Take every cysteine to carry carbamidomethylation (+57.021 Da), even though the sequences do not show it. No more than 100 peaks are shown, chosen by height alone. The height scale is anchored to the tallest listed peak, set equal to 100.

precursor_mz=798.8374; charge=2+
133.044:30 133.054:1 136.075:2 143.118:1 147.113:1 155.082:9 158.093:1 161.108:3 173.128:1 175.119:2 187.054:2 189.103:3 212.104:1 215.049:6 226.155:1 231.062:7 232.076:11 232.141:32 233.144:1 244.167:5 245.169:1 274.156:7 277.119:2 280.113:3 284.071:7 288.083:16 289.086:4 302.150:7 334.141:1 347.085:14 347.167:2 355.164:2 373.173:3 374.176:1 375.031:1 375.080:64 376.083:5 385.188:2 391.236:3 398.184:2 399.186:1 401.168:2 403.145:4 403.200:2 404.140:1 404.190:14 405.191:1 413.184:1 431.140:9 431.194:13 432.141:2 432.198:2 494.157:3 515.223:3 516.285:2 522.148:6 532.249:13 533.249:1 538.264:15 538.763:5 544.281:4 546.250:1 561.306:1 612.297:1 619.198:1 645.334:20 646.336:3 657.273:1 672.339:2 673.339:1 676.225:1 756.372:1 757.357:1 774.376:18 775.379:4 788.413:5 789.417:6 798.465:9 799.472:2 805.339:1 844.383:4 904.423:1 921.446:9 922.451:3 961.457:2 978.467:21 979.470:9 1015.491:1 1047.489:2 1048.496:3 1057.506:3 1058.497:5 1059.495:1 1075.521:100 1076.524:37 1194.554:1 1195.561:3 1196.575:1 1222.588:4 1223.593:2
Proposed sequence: unidentified
Measured neutral mass: 1595.660 Da

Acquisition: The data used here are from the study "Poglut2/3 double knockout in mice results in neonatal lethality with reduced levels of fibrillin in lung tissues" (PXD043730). In terms of species, the sample is from Mus musculus. Proteolysis was carried out with trypsin. The peptide ions were fragmented by HCD; the mass spectrometer was Q Exactive.